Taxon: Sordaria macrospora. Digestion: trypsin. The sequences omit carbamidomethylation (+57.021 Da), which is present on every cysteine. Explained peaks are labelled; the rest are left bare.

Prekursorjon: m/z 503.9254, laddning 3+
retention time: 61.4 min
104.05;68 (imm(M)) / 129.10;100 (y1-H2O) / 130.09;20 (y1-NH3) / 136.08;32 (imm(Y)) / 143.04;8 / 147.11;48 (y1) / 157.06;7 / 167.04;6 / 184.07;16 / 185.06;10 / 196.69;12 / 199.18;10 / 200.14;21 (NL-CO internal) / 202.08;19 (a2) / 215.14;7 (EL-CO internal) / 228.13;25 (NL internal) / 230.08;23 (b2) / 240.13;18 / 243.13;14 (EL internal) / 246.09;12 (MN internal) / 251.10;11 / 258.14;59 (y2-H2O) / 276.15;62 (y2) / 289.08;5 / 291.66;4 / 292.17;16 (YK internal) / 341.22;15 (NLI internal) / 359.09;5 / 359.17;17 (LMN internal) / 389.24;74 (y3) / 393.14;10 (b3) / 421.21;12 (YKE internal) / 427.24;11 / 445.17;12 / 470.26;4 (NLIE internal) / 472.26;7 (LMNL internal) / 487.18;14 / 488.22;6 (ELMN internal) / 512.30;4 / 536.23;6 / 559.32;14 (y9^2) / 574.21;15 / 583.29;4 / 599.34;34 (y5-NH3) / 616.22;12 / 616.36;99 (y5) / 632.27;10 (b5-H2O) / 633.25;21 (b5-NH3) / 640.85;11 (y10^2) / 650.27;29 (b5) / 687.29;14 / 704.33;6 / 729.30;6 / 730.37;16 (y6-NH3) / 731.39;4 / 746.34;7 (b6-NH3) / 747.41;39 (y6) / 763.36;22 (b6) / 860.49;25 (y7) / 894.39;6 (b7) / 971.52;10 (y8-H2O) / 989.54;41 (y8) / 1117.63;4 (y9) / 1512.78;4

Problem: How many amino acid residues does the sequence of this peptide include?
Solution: 12 residues in total.

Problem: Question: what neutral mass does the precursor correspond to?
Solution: First m/z − 1.00728, then × 3: 1508.754 Da.

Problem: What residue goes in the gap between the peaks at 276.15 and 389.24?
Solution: The gap is 113.09, which matches leucine or isoleucine (L/I), residue mass 113.08.

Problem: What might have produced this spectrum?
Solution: NDYKELMNLIEK
Confidence: confident, 99%
Runners-up: none in contention

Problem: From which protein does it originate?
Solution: Probable 26S proteasome regulatory subunit p27 (SMACR_04845, A0A8S8ZVB1), residues 88 to 99.

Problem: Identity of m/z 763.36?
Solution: The peak at m/z 763.36 is assigned to b6, which represents the first 6 residues (NDYKEL), charge 1+.

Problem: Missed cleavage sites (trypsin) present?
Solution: 1, namely after K4.

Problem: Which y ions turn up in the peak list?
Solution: y1, y2, y3, y5, y6, y7, y8, y9 and y10.